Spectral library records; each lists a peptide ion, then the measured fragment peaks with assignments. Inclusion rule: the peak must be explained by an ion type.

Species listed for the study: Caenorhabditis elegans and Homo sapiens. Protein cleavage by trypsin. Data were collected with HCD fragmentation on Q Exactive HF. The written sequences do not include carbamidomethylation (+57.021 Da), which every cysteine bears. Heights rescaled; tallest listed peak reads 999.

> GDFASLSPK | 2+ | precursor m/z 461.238
70.066 (Intensität 60) imm(P)
84.081 (Intensität 43) imm(K-17)
86.097 (Intensität 274) imm(L/I)
88.040 (Intensität 15) imm(D)
120.081 (Intensität 999) imm(F)
129.103 (Intensität 85) y(1)-18
130.086 (Intensität 40) y(1)-17
145.061 (Intensität 82) a(2)
147.113 (Intensität 111) y(1)
173.056 (Intensität 99) b(2)
173.129 (Intensität 39) internal SL-28
185.092 (Intensität 25) internal SP
191.117 (Intensität 92) internal FA-28
201.124 (Intensität 42) internal SL
219.113 (Intensität 49) internal FA
226.155 (Intensität 71) y(2)-18
235.107 (Intensität 63) internal DF-28
244.165 (Intensität 432) y(2)
263.102 (Intensität 23) internal DF
292.128 (Intensität 15) a(3)
302.111 (Intensität 20) b(3)-18
306.145 (Intensität 25) internal FAS
320.123 (Intensität 58) b(3)
331.197 (Intensität 168) y(3)
426.267 (Intensität 15) y(4)-18
444.280 (Intensität 45) y(4)
513.308 (Intensität 14) y(5)-18
531.314 (Intensität 217) y(5)
584.342 (Intensität 25) y(6)-18
602.351 (Intensität 205) y(6)
Certainty: 0.99

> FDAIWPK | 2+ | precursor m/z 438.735
70.066 (Intensität 125) imm(P)
84.081 (Intensität 92) imm(K-17)
86.097 (Intensität 402) imm(L/I)
88.040 (Intensität 18) imm(D)
101.108 (Intensität 14) imm(K)
120.081 (Intensität 999) imm(F)
129.102 (Intensität 132) y(1)-18
130.087 (Intensität 77) y(1)-17
147.113 (Intensität 139) y(1)
157.133 (Intensität 49) internal AI-28
159.077 (Intensität 16) internal DA-28
159.092 (Intensität 180) imm(W)
185.128 (Intensität 27) internal AI
187.072 (Intensität 17) internal DA
226.155 (Intensität 60) y(2)-18
235.108 (Intensität 119) a(2)
244.166 (Intensität 440) y(2)
263.103 (Intensität 134) b(2)
284.141 (Intensität 13) internal WP
300.155 (Intensität 60) internal DAI
334.140 (Intensität 33) b(3)
413.218 (Intensität 16) y(3)-17
430.246 (Intensität 106) y(3)
486.237 (Intensität 12) internal DAIW
614.370 (Intensität 50) y(5)
729.397 (Intensität 51) y(6)
Certainty: 0.99

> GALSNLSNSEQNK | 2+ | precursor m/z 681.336
101.071 (Intensität 304) a(2)
102.056 (Intensität 238) imm(E)
129.102 (Intensität 980) y(1)-18
130.086 (Intensität 442) y(1)-17
147.113 (Intensität 999) y(1)
242.151 (Intensität 314) b(3)
261.156 (Intensität 263) y(2)
605.292 (Intensität 211) y(5)
719.333 (Intensität 205) y(6)
806.364 (Intensität 560) y(7)
919.441 (Intensität 166) y(8)
1120.517 (Intensität 273) y(10)
Certainty: 0.99

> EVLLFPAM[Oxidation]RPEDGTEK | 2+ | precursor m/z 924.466
129.102 (Intensität 180) y(1)-18
130.087 (Intensität 150) y(1)-17
147.113 (Intensität 216) y(1)
199.180 (Intensität 83) internal LL-28
201.124 (Intensität 346) a(2)
227.176 (Intensität 188) internal LL
229.118 (Intensität 877) b(2)
261.158 (Intensität 60) internal LF
276.159 (Intensität 65) y(2)
324.192 (Intensität 235) b(3)-18
342.202 (Intensität 999) b(3)
377.202 (Intensität 75) y(3)
427.293 (Intensität 86) a(4)
434.224 (Intensität 165) y(4)
455.286 (Intensität 198) b(4)
591.793 (Intensität 158) y(11)-64^2+
623.788 (Intensität 247) y(11)^2+
665.325 (Intensität 109) y(12)-64^2+
697.320 (Intensität 136) y(12)^2+
892.468 (Intensität 154) parent-64^2+
1182.577 (Intensität 770) y(11)-64
1246.576 (Intensität 612) y(11)
1329.648 (Intensität 302) y(12)-64
1393.646 (Intensität 242) y(12)
1506.703 (Intensität 73) y(13)
Certainty: 0.99

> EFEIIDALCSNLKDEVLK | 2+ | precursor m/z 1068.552
147.113 (Intensität 152) y(1)
199.181 (Intensität 62) internal II-28
215.139 (Intensität 93) internal EI-28
227.176 (Intensität 54) internal II
229.118 (Intensität 70) internal ID
243.134 (Intensität 181) internal EI
249.123 (Intensität 355) a(2)
259.108 (Intensität 440) b(2)-18
260.197 (Intensität 169) y(2)
277.118 (Intensität 470) b(2)
300.155 (Intensität 95) internal IDA
342.202 (Intensität 61) internal IID
344.145 (Intensität 44) internal DEV
359.265 (Intensität 54) y(3)
362.114 (Intensität 52) internal CSN
388.150 (Intensität 403) b(3)-18
390.203 (Intensität 84) internal FEI
406.161 (Intensität 999) b(3)
413.240 (Intensität 55) internal IIDA
475.197 (Intensität 70) internal LCSN
488.309 (Intensität 89) y(4)
491.251 (Intensität 98) a(4)
501.235 (Intensität 159) b(4)-18
519.246 (Intensität 257) b(4)
585.325 (Intensität 68) y(5)-18
603.334 (Intensität 116) y(5)
614.318 (Intensität 53) b(5)-18
695.375 (Intensität 45) y(12)^2+
731.431 (Intensität 118) y(6)
809.430 (Intensität 53) y(14)^2+
818.396 (Intensität 71) b(7)
844.517 (Intensität 62) y(7)
958.556 (Intensität 54) y(8)
1045.593 (Intensität 148) y(9)
1205.619 (Intensität 313) y(10)
1318.703 (Intensität 233) y(11)
1389.739 (Intensität 210) y(12)
1504.770 (Intensität 391) y(13)
1617.851 (Intensität 257) y(14)
1730.929 (Intensität 62) y(15)
Certainty: 0.99